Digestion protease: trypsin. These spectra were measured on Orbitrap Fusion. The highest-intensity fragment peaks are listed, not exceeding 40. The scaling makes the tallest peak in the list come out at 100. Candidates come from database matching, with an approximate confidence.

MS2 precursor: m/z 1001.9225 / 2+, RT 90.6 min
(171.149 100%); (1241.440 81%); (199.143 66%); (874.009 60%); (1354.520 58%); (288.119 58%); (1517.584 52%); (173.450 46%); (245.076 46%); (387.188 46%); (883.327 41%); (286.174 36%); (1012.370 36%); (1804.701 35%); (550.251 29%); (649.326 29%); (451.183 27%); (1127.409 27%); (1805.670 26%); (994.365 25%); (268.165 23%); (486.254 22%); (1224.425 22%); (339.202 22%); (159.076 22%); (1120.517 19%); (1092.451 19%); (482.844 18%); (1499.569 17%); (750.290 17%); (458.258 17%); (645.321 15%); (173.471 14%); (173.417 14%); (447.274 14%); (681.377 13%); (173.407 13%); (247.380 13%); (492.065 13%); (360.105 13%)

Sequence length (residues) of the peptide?
Number of residues: 17.

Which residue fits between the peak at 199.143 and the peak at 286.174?
The gap equals 87.031 and corresponds to serine (S), which has a residue mass of 87.032.

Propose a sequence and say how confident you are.
VVSAEYLNDEKFDDDED (confident)

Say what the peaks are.
y7	883.327
y8	1012.370
y9	1127.409
y10	1241.440
y11	1354.520
y12	1517.584
y15	1804.701
b2	199.143
b3	286.174
b5	486.254
b6	649.326
b10	1120.517
y2-H2O	245.076
y3-H2O	360.105
y8-H2O	994.365
y10-NH3	1224.425
y12-H2O	1499.569
y12-H2O^2	750.290
b3-H2O	268.165
b4-H2O	339.202
a2	171.149
a5	458.258
int(SA)	159.076
int(SAE)	288.119
int(VSAE)	387.188
int(SAEY)	451.183

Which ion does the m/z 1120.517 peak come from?
The annotation at m/z 1120.517 is b10, which stands for the first 10 residues (VVSAEYLNDE), charge 1+.

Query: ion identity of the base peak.
Assignment for m/z 171.149: a2, i.e. the first 2 residues (VV), charge 1+, minus CO.

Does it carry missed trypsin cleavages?
1 found, after K11.